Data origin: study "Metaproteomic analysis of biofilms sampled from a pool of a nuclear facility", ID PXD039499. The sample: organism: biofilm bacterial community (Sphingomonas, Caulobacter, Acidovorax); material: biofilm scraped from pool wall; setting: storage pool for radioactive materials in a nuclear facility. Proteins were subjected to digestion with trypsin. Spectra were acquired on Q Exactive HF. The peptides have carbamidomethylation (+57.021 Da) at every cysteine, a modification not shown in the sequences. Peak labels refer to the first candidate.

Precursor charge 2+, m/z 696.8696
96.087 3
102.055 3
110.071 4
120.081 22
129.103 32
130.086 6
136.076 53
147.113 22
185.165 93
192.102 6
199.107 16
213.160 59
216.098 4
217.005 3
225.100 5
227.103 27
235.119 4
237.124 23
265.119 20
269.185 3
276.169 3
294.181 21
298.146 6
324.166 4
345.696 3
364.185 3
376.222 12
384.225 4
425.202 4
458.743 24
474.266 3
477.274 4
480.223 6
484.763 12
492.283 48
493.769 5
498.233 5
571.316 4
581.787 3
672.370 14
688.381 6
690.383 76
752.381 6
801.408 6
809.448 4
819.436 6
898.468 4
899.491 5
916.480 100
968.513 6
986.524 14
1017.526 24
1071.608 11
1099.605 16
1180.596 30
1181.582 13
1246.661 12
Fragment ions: y1 +K (147.113), y2 +F (294.181), y4 +PT (492.283), y6 +PT (690.383), y6²⁺ (345.696), y8 +PE (916.480), y8²⁺ (458.743), y9 +T (1017.526), y10 +Y (1180.596), b2 +LV (213.160), b3 +Y (376.222), b4 +T (477.274), y1-H2O (129.103), y1-NH3 (130.086), y2-H2O (276.169), y6-H2O (672.370), y7-H2O (801.408), y8-H2O (898.468), a2 (185.165), TP internal (199.107), PE internal (227.103), YT-CO internal (237.124), YT internal (265.119), VYT internal (364.185), TPEP internal (425.202), imm E (102.055), imm F (120.081), imm Y (136.076)
Candidate: LVYTPEPTPTFK (very likely)
Monoisotopic mass: 1391.7337 Da
Mass error: -6.5 ppm
Matched intensity: 81%
Measured neutral mass: 1391.725 Da
Order not shown by the fragments: L1-V2, P5-E6, P7-T8, P9-T10